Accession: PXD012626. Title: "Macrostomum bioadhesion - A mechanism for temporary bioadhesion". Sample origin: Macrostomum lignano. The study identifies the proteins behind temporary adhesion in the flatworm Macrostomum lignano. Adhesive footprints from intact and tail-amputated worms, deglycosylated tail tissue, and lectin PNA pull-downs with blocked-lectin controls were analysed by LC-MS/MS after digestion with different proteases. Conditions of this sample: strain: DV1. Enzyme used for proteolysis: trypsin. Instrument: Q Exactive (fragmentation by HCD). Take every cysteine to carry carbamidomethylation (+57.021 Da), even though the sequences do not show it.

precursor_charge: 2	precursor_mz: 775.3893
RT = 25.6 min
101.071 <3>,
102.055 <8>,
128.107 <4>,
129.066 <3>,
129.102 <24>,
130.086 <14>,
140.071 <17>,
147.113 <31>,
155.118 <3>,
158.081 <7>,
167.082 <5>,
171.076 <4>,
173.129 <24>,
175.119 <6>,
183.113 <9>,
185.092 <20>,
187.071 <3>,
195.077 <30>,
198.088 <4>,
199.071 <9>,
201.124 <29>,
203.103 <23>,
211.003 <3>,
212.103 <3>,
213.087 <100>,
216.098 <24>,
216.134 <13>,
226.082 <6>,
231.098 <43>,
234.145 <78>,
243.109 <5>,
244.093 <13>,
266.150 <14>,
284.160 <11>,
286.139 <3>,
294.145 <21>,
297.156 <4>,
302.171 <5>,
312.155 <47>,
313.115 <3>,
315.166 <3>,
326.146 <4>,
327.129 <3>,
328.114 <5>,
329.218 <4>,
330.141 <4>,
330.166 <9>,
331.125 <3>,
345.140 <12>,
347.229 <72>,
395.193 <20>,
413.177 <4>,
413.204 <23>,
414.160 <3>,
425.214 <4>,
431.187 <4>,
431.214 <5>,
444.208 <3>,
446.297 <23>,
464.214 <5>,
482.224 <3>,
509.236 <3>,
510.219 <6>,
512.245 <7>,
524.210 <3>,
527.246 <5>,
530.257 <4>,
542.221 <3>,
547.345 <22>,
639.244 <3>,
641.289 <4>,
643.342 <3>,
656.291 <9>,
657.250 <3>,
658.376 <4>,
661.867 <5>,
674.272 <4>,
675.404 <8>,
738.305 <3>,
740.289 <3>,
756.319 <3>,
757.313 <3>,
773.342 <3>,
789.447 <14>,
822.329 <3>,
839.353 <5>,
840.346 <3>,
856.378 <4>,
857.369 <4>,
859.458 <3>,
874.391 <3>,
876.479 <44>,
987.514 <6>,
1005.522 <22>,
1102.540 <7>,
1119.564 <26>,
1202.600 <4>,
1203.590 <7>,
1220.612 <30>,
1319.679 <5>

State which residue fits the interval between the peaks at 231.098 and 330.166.
The match is valine (V): gap 99.068, residue mass 99.068.

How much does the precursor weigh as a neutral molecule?
Take the m/z, subtract 1.00728, multiply what remains by 2, and you get 1548.764 Da.

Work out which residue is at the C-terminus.
K (lysine).

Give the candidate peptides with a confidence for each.
ETVTNESNQTVLSK (confidence 0.99)

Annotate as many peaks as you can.
101.071 = Imm-Q | 102.055 = a1 | 129.102 = y1-H2O | 130.086 = y1-NH3 | 147.113 = y1 | 173.129 = internal-TV-CO | 183.113 = internal-TV-H2O | 198.088 = internal-TN-H2O | 201.124 = internal-TV | 203.103 = a2 | 213.087 = b2-H2O | 216.098 = internal-TN | 216.134 = y2-H2O | 226.082 = internal-NE-H2O | 231.098 = b2 | 234.145 = y2 | 243.109 = internal-NQ | 244.093 = internal-NE | 297.156 = internal-VTN-H2O | 302.171 = a3 | 312.155 = b3-H2O | 313.115 = internal-NES-H2O | 315.166 = internal-VTN | 327.129 = internal-TNE-H2O | 329.218 = y3-H2O | 330.141 = internal-SNQ | 330.166 = b3 | 331.125 = internal-NES | 345.140 = internal-TNE | 347.229 = y3 | 413.204 = b4-H2O | 431.187 = internal-SNQT | 431.214 = b4 | 444.208 = internal-VTNE | 446.297 = y4 | 527.246 = b5-H2O | 547.345 = y5 | 656.291 = b6-H2O | 658.376 = y6-NH3 | 675.404 = y6 | 789.447 = y7 | 857.369 = b8-H2O | 859.458 = y8-NH3 | 876.479 = y8 | 987.514 = y9-H2O | 1005.522 = y9 | 1102.540 = y10-NH3 | 1119.564 = y10 | 1202.600 = y11-H2O | 1203.590 = y11-NH3 | 1220.612 = y11 | 1319.679 = y12